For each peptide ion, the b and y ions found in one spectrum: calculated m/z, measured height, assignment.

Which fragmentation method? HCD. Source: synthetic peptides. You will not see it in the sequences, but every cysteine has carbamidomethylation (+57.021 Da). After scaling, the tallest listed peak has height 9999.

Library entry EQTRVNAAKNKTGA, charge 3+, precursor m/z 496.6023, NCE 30
BEGIN PEAKS
147.076 <3935> = y2
248.124 <1311> = y3
258.108 <984> = b2
309.682 <2295> = y6 2+
345.201 <1968> = y7 2+
364.688 <820> = b6 2+
376.219 <1476> = y4
380.719 <1476> = y8 2+
400.206 <492> = b7 2+
437.741 <820> = y9 2+
487.275 <655> = y10 2+
490.262 <6557> = y5
515.257 <655> = b4
556.794 <1639> = b10 2+
565.325 <984> = y11 2+
614.326 <820> = b5
615.849 <9999> = y12 2+
618.357 <6230> = y6
620.841 <1311> = b11 2+
671.365 <2788> = b12 2+
679.879 <2458> = y13 2+
689.394 <2788> = y7
699.876 <820> = b13 2+
728.369 <820> = b6
760.431 <1147> = y8
799.406 <1803> = b7
870.443 <1968> = b8
874.474 <655> = y9
END PEAKS

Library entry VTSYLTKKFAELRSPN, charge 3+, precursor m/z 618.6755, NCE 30
BEGIN PEAKS
133.061 <900> = y1
201.123 <2600> = b2
230.114 <500> = y2
317.146 <300> = y3
467.243 <200> = y8 2+
473.247 <500> = y4
531.291 <500> = y9 2+
534.808 <200> = b9 2+
564.303 <100> = b5
570.327 <100> = b10 2+
586.331 <1700> = y5
595.338 <700> = y10 2+
645.862 <1800> = y11 2+
702.404 <2300> = y12 2+
715.373 <1100> = y6
783.936 <2099> = y13 2+
786.410 <1300> = y7
812.956 <500> = b14 2+
827.452 <9999> = y14 2+
877.975 <4899> = y15 2+
921.540 <200> = b8
933.479 <1600> = y8
1061.574 <800> = y9
1189.669 <200> = y10
END PEAKS

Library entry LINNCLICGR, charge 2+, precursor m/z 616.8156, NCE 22
BEGIN PEAKS
175.119 <500> = y1
227.175 <4399> = b2
232.140 <1700> = y2
341.218 <1700> = b3
392.171 <5898> = y3
446.710 <200> = y7 2+
455.261 <1000> = b4
503.731 <7099> = y8 2+
505.255 <3701> = y4
560.273 <1800> = y9 2+
615.292 <1400> = b5
618.339 <3200> = y5
728.376 <900> = b6
778.370 <2400> = y6
841.460 <700> = b7
892.413 <2700> = y7
1001.491 <300> = b8
1006.456 <9999> = y8
1119.540 <200> = y9
END PEAKS

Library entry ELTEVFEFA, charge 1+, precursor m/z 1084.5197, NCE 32
BEGIN PEAKS
237.123 <4211> = y2
243.134 <5659> = b2
344.182 <6054> = b3
366.166 <526> = y3
473.224 <9999> = b4
513.234 <526> = y4
572.293 <4868> = b5
719.361 <1448> = b6
848.404 <1053> = b7
END PEAKS

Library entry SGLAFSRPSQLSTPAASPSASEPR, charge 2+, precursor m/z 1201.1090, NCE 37
BEGIN PEAKS
175.119 <1600> = y1
258.145 <1600> = b3
272.172 <9999> = y2
329.182 <1200> = b4
401.214 <200> = y3
476.250 <400> = b5
488.246 <300> = y4
563.282 <200> = b6
719.383 <1600> = b7
743.368 <1100> = y7
830.400 <700> = y8
901.437 <400> = y9
903.468 <200> = b9
963.487 <100> = y19 2+
972.474 <100> = y10
1031.527 <200> = b10
1069.527 <1999> = y11
1144.611 <300> = b11
1170.575 <600> = y12
1231.643 <300> = b12
1257.607 <800> = y13
1332.691 <700> = b13
1370.691 <400> = y14
1498.750 <100> = y15
1500.781 <200> = b15
1571.818 <200> = b16
1658.850 <400> = b17
1682.834 <1400> = y17
END PEAKS

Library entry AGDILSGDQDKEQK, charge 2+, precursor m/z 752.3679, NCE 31
BEGIN PEAKS
147.113 <1071> = y1
244.093 <6069> = b3
275.171 <1071> = y2
357.177 <5000> = b4
470.261 <1786> = b5
517.741 <1428> = y9 2+
532.309 <1786> = y4
574.283 <2500> = y10 2+
630.825 <1428> = y11 2+
688.339 <357> = y12 2+
716.849 <357> = y13 2+
775.394 <2142> = y6
890.421 <1071> = y7
947.443 <3928> = y8
1034.475 <9999> = y9
1147.559 <6069> = y10
1229.564 <1071> = b12
1357.623 <357> = b13
END PEAKS

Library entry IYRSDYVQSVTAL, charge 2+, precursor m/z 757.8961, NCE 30
BEGIN PEAKS
132.102 <2099> = y1
203.139 <4499> = y2
277.155 <400> = b2
304.187 <3401> = y3
399.693 <300> = b6 2+
403.255 <300> = y4
433.256 <600> = b3
449.227 <1000> = b7 2+
513.256 <3300> = b8 2+
520.288 <400> = b4
556.772 <3701> = b9 2+
618.346 <300> = y6
635.315 <2400> = b5
656.830 <3798> = b11 2+
692.349 <800> = b12 2+
798.378 <4399> = b6
897.446 <9999> = b7
1025.505 <8700> = b8
1112.537 <5000> = b9
1211.605 <5400> = b10
1238.638 <300> = y11
1312.653 <1899> = b11
1383.690 <700> = b12
END PEAKS

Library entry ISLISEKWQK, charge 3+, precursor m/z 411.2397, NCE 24
BEGIN PEAKS
147.113 <300> = y1
201.123 <1600> = b2
275.171 <100> = y2
314.207 <300> = b3
403.214 <600> = y6 2+
459.756 <1999> = y7 2+
461.251 <300> = y3
516.298 <2400> = y8 2+
559.814 <9999> = y9 2+
589.346 <300> = y4
718.388 <300> = y5
805.420 <2500> = y6
918.504 <1100> = y7
END PEAKS

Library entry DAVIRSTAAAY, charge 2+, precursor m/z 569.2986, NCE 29
BEGIN PEAKS
182.081 <9999> = y1
187.071 <1500> = b2
253.118 <3798> = y2
286.140 <900> = b3
324.155 <200> = y3
372.206 <200> = b7 2+
399.224 <300> = b4
407.725 <700> = b8 2+
443.243 <700> = b9 2+
478.762 <200> = b10 2+
555.325 <400> = b5
642.357 <100> = b6
739.373 <700> = y7
743.405 <500> = b7
814.442 <2300> = b8
852.457 <1400> = y8
885.479 <6201> = b9
951.526 <500> = y9
956.516 <5800> = b10
END PEAKS

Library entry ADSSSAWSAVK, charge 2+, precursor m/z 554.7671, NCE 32
BEGIN PEAKS
147.113 <3401> = y1
187.071 <7997> = b2
246.181 <1600> = y2
274.103 <1700> = b3
317.218 <1600> = y3
404.250 <4899> = y4
590.330 <5698> = y5
661.367 <4899> = y6
748.399 <9999> = y7
835.431 <6000> = y8
922.463 <9501> = y9
1037.490 <1800> = y10
END PEAKS

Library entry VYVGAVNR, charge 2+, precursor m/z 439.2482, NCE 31
BEGIN PEAKS
175.119 <600> = y1
263.139 <3000> = b2
289.162 <300> = y2
308.182 <100> = y6 2+
388.230 <500> = y3
459.267 <700> = y4
516.289 <7699> = y5
615.357 <9999> = y6
778.421 <2099> = y7
END PEAKS

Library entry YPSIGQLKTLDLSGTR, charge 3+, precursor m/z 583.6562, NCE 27
BEGIN PEAKS
175.119 <513> = y1
261.123 <2052> = b2
333.188 <641> = y3
348.155 <769> = b3
420.220 <1795> = y4
431.735 <128> = y8 2+
461.239 <257> = b4
495.783 <513> = y9 2+
533.304 <2052> = y5
551.319 <385> = b10 2+
552.325 <641> = y10 2+
608.832 <641> = b11 2+
616.354 <385> = y11 2+
644.865 <5513> = y12 2+
646.320 <257> = b6
648.331 <2309> = y6
665.374 <385> = b12 2+
701.407 <2052> = y13 2+
708.890 <257> = b13 2+
744.923 <9999> = y14 2+
759.404 <513> = b7
793.449 <5256> = y15 2+
862.463 <1924> = y8
887.499 <257> = b8
990.558 <513> = y9
1103.642 <128> = y10
END PEAKS